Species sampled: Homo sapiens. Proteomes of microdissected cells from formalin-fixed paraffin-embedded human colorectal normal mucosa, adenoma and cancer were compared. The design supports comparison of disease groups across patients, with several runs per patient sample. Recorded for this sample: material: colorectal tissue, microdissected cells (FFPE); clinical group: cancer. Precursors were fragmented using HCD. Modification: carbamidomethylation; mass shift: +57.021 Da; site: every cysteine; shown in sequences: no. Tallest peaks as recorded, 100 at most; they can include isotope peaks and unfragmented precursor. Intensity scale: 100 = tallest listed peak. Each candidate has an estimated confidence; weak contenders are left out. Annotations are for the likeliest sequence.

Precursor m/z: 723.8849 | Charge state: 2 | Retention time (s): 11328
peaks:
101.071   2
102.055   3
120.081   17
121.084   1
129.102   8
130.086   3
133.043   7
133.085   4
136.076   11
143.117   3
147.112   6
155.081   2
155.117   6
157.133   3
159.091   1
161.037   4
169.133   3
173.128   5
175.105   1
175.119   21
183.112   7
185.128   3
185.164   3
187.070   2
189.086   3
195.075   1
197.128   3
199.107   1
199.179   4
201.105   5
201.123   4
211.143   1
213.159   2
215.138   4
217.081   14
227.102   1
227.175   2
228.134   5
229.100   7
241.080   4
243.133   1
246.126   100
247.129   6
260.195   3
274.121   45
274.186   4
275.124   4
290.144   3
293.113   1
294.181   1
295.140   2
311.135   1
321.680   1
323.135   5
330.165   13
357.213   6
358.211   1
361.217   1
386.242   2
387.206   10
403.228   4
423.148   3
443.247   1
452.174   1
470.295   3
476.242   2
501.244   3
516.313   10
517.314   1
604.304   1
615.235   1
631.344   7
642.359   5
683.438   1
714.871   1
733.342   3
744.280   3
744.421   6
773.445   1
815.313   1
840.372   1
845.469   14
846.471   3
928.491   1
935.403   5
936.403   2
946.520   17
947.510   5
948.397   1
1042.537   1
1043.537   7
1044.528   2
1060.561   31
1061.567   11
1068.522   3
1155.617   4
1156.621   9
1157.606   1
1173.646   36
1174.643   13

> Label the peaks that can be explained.
| m/z | ion |
|---|---|
| 175.119 | y1 |
| 290.144 | y2 |
| 403.228 | y3 |
| 516.313 | y4 |
| 631.344 | y5 |
| 744.421 | y6 |
| 845.469 | y7 |
| 946.520 | y8 |
| 1060.561 | y9 |
| 1173.646 | y10 |
| 274.121 | b2 |
| 387.206 | b3 |
| 501.244 | b4 |
| 1043.537 | y9-NH3 |
| 1156.621 | y10-NH3 |
| 133.043 | a1 |
| 246.126 | a2 |
| 714.871 | precursor-H2O++ |
| 197.128 | int TL-H2O |
| 199.179 | int IL-CO |
| 215.138 | int TL |
| 227.175 | int IL |
| 228.134 | int LN |
| 330.165 | int TLD |
| 443.247 | int TLDL |
| 247.129 | a2 13C |
| 275.124 | b2 13C |
| 517.314 | y4 13C |
| 846.471 | y7 13C |
| 1061.567 | y9 13C |
| 1174.643 | y10 13C |

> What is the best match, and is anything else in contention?
CILNTTLDLLDR (almost certain)

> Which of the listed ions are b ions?
b2, b3 and b4.